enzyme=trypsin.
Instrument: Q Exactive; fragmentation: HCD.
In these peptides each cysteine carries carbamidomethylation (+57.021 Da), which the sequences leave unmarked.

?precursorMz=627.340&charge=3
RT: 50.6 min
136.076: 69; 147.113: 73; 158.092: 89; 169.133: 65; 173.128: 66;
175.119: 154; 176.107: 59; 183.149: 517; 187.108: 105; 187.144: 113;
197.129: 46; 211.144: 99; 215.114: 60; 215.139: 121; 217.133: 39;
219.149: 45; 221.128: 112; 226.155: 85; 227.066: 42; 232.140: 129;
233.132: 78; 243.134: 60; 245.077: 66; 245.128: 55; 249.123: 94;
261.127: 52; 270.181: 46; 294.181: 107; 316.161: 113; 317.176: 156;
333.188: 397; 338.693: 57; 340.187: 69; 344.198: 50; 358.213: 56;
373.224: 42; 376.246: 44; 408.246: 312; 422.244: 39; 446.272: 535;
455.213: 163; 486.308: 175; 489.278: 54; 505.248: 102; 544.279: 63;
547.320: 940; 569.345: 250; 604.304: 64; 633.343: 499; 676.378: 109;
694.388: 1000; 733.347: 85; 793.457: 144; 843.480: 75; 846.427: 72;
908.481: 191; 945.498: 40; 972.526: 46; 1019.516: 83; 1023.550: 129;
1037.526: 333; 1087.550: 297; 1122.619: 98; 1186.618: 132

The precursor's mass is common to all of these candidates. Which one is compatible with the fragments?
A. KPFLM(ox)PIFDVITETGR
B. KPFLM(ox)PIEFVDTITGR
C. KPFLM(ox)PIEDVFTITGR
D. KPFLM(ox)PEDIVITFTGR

C, that is, KPFLM(ox)PIEDVFTITGR. Compare the matched b and y ions: 11 for A, 15 for B, 20 for C and 13 for D.

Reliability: 99%
Explained peaks: y1-NH3 (158.092), y1 (175.119), int PI-CO (183.149), int TI-CO (187.144), int TI-H2O (197.129), int PI (211.144), y2-NH3 (215.114), int TI (215.139), int PF-CO (217.133), int FT-CO (221.128), b2 (226.155), int ED-H2O (227.066), y2 (232.140), int LM(ox)-CO (233.132), int IE (243.134), int ED (245.077), int PF (245.128), int FT (249.123), int LM(ox) (261.127), y3-NH3 (316.161), b5^2+ (317.176), y3 (333.188), y6-H2O^2+ (338.693), int PIE (340.187), int PFL (358.213), b3 (373.224), b7^2+ (422.244), y4 (446.272), int PIED (455.213), b4 (486.308), int PFLM(ox) (505.248), b9^2+ (544.279), y5 (547.320), b5-CH4SO (569.345), b5 (633.343), y6-H2O (676.378), y6 (694.388), y7 (793.457), b7 (843.480), y8 (908.481), b8 (972.526), y9-H2O (1019.516), b9-CH4SO (1023.550), y9 (1037.526), b9 (1087.550), b10-CH4SO (1122.619), b10 (1186.618)